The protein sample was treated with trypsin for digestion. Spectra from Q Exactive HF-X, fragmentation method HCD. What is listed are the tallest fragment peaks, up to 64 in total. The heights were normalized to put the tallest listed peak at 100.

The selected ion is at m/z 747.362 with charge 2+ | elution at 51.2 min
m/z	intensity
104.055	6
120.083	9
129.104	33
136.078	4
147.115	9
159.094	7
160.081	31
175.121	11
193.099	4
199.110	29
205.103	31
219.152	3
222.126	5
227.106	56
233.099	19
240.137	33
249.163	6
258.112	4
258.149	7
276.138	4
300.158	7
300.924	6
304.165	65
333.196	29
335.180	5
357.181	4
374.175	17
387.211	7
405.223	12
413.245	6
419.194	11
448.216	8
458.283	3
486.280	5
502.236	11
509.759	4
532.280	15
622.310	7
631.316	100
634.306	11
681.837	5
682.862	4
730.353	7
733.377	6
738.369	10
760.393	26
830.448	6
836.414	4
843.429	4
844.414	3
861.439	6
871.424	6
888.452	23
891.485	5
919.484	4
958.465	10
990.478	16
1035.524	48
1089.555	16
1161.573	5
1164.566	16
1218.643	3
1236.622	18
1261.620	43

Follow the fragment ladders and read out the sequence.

Precursor m/z 747.362 at 2+ works out to 1492.709 Da neutral mass.

The y-ion series, read from the C-terminus, with a start of 19.018 (water plus a proton):
y1 175.121: +156.103 = R
y2 304.165: +129.044 = E
y3 419.194: +115.029 = D
y4 532.280: +113.086 = L/I
y6 760.393: +228.113 = a mass that would fit D + L/I, or E + V, or M + P
y7 888.452: +128.059 = Q
y8 1035.524: +147.072 = F
y9 1164.566: +129.042 = E
y10 1261.620: +97.054 = P
Gap between the last y ion and the whole peptide (MH+): 232.10 = a mass that would fit M + T

These steps get as far as [gap 232.10]PEFQ[gap 228.113]LDER, leaving the gaps open. Leu and Ile weigh the same, so both are written L.

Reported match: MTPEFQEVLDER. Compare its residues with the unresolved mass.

The gap of 232.10 is MT, calculated 232.088.
The gap of 228.113 is EV, calculated 228.111.
Peptide mass: 1492.687 Da (calculated).

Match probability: 0.99
Identified fragments:
104.055  immonium M
120.083  immonium F
175.121  y_1
199.110  int TP
205.103  a_2
227.106  int PE
233.099  b_2
258.112  int QE
276.138  int FQ
304.165  y_2
357.181  int QEV
374.175  int PEF
419.194  y_3
502.236  int PEFQ
532.280  y_4
622.310  y_10-H2O^2
631.316  y_10^2
681.837  y_11^2
730.353  int PEFQEV
760.393  y_6
871.424  y_7-NH3
888.452  y_7
1035.524  y_8
1164.566  y_9
1261.620  y_10